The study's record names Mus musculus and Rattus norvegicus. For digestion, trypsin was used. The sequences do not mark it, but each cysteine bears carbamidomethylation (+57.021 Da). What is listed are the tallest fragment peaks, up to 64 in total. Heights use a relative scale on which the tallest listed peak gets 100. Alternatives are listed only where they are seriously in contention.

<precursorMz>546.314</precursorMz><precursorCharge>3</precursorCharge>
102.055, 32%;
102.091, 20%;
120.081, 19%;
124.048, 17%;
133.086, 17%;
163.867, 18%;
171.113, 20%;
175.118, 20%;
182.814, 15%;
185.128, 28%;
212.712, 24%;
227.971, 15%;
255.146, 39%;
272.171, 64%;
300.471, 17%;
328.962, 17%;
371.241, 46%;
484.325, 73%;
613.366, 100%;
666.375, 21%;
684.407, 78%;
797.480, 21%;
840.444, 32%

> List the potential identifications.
{"IAQDLGLELAELVPR": "confident, 99%"}

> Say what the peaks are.
E immonium = 102.055 | internal-LG = 171.113 | y1 = 175.118 | b2 = 185.128 | y2-NH3 = 255.146 | y2 = 272.171 | y3 = 371.241 | y4 = 484.325 | y5 = 613.366 | y6 = 684.407 | y7 = 797.480 | b8 = 840.444

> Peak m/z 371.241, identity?
m/z 371.241 is y3: the last 3 residues (VPR), charge 1+.